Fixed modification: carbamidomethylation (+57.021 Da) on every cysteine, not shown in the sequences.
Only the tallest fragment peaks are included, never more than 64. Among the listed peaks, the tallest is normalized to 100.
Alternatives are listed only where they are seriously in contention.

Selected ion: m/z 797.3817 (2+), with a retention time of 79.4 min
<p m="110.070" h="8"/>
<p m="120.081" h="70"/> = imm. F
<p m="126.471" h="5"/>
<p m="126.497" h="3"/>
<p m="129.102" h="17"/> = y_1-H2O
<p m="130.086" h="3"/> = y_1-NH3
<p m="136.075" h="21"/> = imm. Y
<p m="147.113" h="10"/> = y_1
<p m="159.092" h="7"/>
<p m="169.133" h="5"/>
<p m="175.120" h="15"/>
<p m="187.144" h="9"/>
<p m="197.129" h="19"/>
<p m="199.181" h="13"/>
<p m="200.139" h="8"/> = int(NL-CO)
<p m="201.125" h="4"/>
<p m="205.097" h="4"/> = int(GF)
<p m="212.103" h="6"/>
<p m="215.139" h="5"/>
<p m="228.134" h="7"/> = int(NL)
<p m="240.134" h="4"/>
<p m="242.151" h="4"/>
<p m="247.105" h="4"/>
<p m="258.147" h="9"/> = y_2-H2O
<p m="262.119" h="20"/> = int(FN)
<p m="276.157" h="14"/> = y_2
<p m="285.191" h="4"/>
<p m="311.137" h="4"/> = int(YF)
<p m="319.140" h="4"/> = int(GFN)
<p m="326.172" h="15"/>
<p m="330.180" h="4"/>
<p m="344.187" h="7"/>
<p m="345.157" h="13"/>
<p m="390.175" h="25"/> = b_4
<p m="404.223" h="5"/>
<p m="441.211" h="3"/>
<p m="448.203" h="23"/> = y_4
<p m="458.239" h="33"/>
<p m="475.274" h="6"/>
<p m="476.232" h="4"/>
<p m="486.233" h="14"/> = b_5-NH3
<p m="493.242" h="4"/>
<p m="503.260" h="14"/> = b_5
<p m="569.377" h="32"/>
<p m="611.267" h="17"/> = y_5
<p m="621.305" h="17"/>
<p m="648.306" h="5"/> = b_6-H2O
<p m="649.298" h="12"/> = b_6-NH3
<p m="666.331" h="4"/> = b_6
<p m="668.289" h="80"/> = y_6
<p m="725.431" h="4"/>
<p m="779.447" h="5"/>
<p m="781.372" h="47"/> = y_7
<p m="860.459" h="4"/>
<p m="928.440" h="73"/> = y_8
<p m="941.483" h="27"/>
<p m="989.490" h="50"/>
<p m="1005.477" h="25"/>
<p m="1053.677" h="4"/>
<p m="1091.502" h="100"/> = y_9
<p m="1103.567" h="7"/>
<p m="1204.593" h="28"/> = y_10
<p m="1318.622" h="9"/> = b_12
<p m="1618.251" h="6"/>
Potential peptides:
* AGFNLYFLGYGDEK, confident, 99%
Modifications: none; Calculated monoisotopic mass: 1592.7511 Da; Precursor error: -1.4 ppm; From protein: Lactoylglutathione lyase (SMACR_03451, A0A8S8ZWS3); Protein's organism: Sordaria macrospora; Specificity: one end was not made by the enzyme; Stretches of unproven order: A1-N4, G11-D12

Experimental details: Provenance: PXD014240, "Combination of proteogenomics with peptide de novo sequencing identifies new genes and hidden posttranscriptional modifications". Taxonomy: Sordaria macrospora. Experimental condition: strain: R19027 (wild type); genotype: wild type; genome: PRJNA391581; material: mycelium; time: 7 days; medium: BMM liquid medium; method: trypsin digestion, pH 8. The sample was digested using trypsin.